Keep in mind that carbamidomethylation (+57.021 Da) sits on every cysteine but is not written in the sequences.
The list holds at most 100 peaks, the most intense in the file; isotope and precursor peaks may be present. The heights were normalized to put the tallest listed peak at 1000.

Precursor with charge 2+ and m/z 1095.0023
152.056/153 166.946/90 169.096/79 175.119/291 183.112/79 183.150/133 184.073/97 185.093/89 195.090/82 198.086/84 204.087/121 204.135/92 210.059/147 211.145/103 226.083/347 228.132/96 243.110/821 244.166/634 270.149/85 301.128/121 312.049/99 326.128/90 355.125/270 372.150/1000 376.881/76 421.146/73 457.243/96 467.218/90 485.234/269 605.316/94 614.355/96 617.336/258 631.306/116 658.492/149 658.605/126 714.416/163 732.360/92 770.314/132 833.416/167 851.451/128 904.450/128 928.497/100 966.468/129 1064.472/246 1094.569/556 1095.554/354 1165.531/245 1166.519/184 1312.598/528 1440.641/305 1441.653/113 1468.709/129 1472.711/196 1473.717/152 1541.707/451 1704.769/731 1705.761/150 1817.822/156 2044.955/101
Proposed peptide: NQEIYTQFTCATDTNNIR [99%]
PTMs: only the fixed ones
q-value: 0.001
Observed mass: 2187.990 Da
Stretches of unproven order: N1-Q2, T14-I17
Assignments: 175.119 -> y1, 226.083 -> b2-NH3, 228.132 -> internal-NI, 243.110 -> b2, 355.125 -> b3-NH3, 372.150 -> b3, 457.243 -> a4, 467.218 -> b4-H2O, 485.234 -> b4, 617.336 -> y5, 732.360 -> y6, 833.416 -> y7, 904.450 -> y8, 1064.472 -> y9, 1165.531 -> y10, 1312.598 -> y11, 1440.641 -> y12, 1441.653 -> y12 M+1, 1541.707 -> y13, 1704.769 -> y14, 1705.761 -> y14 M+1, 1817.822 -> y15

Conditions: Organisms in this study: Caenorhabditis elegans and Homo sapiens. Digestion was done with trypsin. Instrument: Q Exactive HF; fragmentation: HCD.